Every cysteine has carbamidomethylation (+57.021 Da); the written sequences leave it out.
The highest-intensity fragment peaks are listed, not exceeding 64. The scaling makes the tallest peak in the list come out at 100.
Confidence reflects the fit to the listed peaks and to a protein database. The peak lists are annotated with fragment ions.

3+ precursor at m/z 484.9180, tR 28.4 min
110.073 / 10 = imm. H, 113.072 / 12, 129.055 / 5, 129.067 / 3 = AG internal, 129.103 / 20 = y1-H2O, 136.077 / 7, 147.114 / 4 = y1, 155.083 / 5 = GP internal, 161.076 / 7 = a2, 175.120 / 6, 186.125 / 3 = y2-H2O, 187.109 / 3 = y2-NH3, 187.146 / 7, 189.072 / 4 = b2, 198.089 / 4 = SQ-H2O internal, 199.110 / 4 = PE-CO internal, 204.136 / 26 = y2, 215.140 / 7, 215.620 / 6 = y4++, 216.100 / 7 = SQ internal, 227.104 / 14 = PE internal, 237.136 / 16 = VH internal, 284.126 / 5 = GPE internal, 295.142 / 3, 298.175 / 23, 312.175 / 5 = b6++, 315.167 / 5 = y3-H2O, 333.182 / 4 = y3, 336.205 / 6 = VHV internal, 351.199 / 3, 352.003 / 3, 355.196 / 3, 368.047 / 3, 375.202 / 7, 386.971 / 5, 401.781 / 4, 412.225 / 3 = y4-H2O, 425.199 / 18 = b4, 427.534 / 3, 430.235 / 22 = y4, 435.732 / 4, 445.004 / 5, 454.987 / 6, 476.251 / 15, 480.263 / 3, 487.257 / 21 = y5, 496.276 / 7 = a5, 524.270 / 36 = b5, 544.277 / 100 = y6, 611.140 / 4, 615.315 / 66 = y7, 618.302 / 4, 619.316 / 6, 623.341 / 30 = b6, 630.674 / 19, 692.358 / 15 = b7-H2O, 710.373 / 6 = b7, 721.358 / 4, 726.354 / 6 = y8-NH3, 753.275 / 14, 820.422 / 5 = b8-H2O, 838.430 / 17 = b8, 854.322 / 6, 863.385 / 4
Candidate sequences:
1. GMVHVVSQAGGPEGK: 0.99
Modifications: none | Monoisotopic mass: 1451.7191 Da | Error: +9.0 ppm | Explained intensity: 72% | Cleavages seen: 12 of 14 | Species: Homo sapiens | Measured neutral mass: 1451.732 Da

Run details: The sample was taken from Homo sapiens. Peptides were fragmented with HCD.